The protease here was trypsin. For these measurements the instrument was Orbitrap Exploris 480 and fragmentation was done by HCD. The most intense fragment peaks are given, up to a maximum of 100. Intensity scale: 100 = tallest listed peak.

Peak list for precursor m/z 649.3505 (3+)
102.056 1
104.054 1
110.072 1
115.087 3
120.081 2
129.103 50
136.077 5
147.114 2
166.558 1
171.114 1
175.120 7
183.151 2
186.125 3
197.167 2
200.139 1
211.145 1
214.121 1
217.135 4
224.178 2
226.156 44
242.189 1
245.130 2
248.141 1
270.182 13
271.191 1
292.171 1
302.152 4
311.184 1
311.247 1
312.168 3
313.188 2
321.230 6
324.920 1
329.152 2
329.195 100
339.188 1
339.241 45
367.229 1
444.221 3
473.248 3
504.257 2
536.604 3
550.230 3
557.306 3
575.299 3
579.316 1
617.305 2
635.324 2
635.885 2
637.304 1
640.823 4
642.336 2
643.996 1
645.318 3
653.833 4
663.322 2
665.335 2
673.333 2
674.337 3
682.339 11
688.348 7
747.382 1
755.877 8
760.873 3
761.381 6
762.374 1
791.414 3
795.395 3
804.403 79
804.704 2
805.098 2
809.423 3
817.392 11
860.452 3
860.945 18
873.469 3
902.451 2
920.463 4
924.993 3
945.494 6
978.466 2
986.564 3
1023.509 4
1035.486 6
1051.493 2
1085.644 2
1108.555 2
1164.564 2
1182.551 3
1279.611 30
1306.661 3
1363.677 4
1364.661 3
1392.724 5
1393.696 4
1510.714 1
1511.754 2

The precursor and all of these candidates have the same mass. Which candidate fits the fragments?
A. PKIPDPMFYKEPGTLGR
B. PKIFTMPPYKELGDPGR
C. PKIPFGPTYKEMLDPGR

Candidate C, PKIPFGPTYKEMLDPGR. Series b and y, matched ions: 8 for A, 9 for B and 20 for C.

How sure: confident
Labelled peaks:
102.056 → Imm-E
104.054 → Imm-M
120.081 → Imm-F
136.077 → Imm-Y
175.120 → y1
183.151 → internal-IP-CO
211.145 → internal-IP
217.135 → internal-PF-CO
226.156 → b2
242.189 → internal-KI
245.130 → internal-PF
302.152 → internal-PFG
311.184 → y3-H2O
311.247 → a3
312.168 → y3-NH3
321.230 → b3-H2O
329.195 → y3
339.241 → b3
444.221 → y4
473.248 → y8++
536.604 → y14+++
557.306 → y5
645.318 → y11-NH3++
653.833 → y11++
663.322 → internal-PFGPTY
673.333 → y12-H2O++
682.339 → y12++
688.348 → y6
755.877 → y13++
795.395 → y14-H2O++
804.403 → y14++
809.423 → b14++
817.392 → y7
860.945 → y15++
924.993 → y16++
945.494 → y8
1108.555 → y9
1306.661 → y11
1363.677 → y12